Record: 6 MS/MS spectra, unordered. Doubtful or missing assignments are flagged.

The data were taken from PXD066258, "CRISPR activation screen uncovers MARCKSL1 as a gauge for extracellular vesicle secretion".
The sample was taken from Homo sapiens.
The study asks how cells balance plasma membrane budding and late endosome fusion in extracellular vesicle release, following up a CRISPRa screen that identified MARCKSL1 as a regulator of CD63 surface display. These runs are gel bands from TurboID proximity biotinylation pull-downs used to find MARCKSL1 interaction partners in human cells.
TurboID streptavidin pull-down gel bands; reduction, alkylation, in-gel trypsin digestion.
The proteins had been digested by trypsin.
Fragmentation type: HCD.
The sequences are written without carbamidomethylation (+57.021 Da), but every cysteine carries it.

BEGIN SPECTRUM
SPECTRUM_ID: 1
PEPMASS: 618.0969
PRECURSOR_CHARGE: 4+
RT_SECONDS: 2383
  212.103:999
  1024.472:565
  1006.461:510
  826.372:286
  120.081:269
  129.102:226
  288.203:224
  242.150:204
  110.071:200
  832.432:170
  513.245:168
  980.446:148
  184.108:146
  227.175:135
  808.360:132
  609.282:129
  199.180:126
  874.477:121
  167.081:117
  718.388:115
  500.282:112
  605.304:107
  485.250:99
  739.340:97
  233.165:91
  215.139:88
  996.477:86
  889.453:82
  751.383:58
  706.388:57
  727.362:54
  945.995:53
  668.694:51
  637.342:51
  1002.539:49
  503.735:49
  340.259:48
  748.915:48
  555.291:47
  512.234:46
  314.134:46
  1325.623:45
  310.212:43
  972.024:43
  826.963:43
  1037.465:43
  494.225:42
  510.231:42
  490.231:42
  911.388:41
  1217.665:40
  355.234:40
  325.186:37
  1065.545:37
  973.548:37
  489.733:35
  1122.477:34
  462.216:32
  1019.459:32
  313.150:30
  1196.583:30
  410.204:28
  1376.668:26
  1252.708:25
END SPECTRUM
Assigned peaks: 605.304 [y5], 718.388 [y6], 874.477 [y8], 973.548 [y9], 325.186 [y9 3+], 1217.665 [y11], 215.139 [b2], 1252.708 [b11], 748.915 [b13 2+], 826.963 [b15 2+], 129.102 [y1-H2O], 310.212 [b3-H2O], 110.071 [imm(H)], 120.081 [imm(F)]
Proposed sequence: ITLAAFKQHLEPFVGVLSSHFK (strong)
Calculated monoisotopic mass: 2468.3580 Da | Observed mass: 2468.358 Da

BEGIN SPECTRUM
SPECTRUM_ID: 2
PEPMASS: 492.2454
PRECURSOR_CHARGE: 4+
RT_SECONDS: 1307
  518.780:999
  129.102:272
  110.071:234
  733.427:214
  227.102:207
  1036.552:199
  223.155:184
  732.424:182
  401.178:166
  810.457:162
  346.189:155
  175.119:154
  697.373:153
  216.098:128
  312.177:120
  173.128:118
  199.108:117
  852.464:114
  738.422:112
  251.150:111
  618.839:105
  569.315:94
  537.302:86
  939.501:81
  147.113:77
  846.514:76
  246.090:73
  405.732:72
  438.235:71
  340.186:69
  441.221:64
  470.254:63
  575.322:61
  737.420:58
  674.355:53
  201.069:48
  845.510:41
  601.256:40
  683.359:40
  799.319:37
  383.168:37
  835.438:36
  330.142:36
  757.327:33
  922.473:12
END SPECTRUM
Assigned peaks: 175.119 [y1], 312.177 [y2], 441.221 [y3], 569.315 [y4], 697.373 [y5], 810.457 [y6], 405.732 [y6 2+], 939.501 [y7], 470.254 [y7 2+], 1036.552 [y8], 518.780 [y8 2+], 346.189 [y8 3+], 575.322 [y9 2+], 618.839 [y10 2+], 683.359 [y11 2+], 216.098 [b2], 330.142 [b3], 401.178 [b4], 601.256 [b6], 340.186 [y5-H2O 2+], 922.473 [y7-NH3], 674.355 [y11-H2O 2+], 383.168 [b4-H2O], 799.319 [b8-H2O], 199.108 [internal PE-CO], 227.102 [internal PE], 110.071 [imm(H)]
Proposed sequence: NTNAAEESLPEIQKEHR (very strong)
Calculated monoisotopic mass: 1964.9552 Da | Observed mass: 1964.952 Da

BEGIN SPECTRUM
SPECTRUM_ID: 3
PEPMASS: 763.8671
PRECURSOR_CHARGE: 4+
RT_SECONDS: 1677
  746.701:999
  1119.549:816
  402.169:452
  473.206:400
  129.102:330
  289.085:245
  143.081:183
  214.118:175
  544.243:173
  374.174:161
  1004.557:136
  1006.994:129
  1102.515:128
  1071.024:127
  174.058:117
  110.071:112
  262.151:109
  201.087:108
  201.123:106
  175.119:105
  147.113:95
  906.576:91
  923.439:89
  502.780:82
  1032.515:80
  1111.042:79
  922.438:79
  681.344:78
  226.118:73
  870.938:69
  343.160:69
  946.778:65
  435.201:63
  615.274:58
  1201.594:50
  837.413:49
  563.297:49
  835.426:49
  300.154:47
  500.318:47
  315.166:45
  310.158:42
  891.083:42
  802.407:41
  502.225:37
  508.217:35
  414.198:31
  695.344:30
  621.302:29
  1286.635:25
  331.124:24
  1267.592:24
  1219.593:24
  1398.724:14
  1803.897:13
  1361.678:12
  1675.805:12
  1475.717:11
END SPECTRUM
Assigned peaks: 147.113 [y1], 435.201 [y3], 563.297 [y4], 1361.678 [y11], 681.344 [y11 2+], 802.407 [y13 2+], 870.938 [y14 2+], 1006.994 [y17 2+], 695.344 [y18 3+], 1071.024 [y19 2+], 1119.549 [y20 2+], 746.701 [y20 3+], 1219.593 [y22 2+], 174.058 [b1], 289.085 [b2], 402.169 [b3], 473.206 [b4], 544.243 [b5], 615.274 [b6], 129.102 [y1-H2O], 1111.042 [y20-NH3 2+], 374.174 [a3], 143.081 [internal AA], 201.087 [internal AE], 214.118 [internal AAA], 226.118 [internal PGA], 300.154 [internal DLA], 343.160 [internal AAAE], 110.071 [imm(H)]
Proposed sequence: (+42.01)-MDLAAAAEPGAGSQHLEVRDEVAEKCQK (very strong)
Calculated monoisotopic mass: 3051.4390 Da | Observed mass: 3051.439 Da

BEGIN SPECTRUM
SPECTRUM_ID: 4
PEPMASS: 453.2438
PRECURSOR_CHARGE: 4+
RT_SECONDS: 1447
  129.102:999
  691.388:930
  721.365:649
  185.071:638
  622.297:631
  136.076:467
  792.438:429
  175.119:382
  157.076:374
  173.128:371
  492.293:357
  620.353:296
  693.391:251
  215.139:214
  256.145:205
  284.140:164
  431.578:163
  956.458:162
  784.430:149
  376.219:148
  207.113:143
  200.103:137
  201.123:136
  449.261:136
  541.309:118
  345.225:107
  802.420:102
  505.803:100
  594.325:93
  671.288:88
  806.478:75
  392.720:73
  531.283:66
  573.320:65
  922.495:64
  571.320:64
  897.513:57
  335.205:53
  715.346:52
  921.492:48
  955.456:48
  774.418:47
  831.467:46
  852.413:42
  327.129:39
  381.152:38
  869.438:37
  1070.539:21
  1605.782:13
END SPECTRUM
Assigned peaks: 541.309 [y5], 335.205 [y6 2+], 784.430 [y7], 392.720 [y7 2+], 897.513 [y8], 449.261 [y8 2+], 505.803 [y9 2+], 571.320 [y10 2+], 129.102 [y1-H2O]
Proposed sequence: DVKPDNMLLDKSGHLK (strong)
Calculated monoisotopic mass: 1808.9455 Da | Observed mass: 1808.946 Da

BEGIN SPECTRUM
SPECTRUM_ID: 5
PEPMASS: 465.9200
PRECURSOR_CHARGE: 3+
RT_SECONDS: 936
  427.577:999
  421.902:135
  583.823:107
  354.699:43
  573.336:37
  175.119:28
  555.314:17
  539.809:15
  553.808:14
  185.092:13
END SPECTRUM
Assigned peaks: 175.119 [y1], 573.336 [y5], 427.577 [y12 3+], 555.314 [y10-NH3 2+], 583.823 [y11-NH3 2+], 185.092 [a2]
Proposed sequence: DPGGRPSRPSTLR (weak)
Observed mass: 1394.738 Da

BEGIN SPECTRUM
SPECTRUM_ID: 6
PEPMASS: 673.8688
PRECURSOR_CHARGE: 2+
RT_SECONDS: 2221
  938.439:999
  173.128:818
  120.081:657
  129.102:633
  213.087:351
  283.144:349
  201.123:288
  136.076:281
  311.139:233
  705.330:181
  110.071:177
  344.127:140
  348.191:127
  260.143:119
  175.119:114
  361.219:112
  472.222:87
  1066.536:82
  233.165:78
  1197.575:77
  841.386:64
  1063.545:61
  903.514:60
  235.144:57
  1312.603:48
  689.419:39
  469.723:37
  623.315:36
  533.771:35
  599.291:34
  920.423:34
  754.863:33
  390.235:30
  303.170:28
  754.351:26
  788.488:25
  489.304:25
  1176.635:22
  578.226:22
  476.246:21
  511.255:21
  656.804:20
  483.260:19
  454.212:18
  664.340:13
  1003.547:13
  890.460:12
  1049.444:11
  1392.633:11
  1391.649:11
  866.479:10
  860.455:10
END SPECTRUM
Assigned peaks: 390.235 [y4], 489.304 [y5], 689.419 [y7], 788.488 [y8], 903.514 [y9], 1063.545 [y10], 1176.635 [y11], 129.102 [y1-H2O]
Proposed sequence: GILCDVSIVVSGK (strong)
Calculated monoisotopic mass: 1345.7275 Da | Observed mass: 1345.723 Da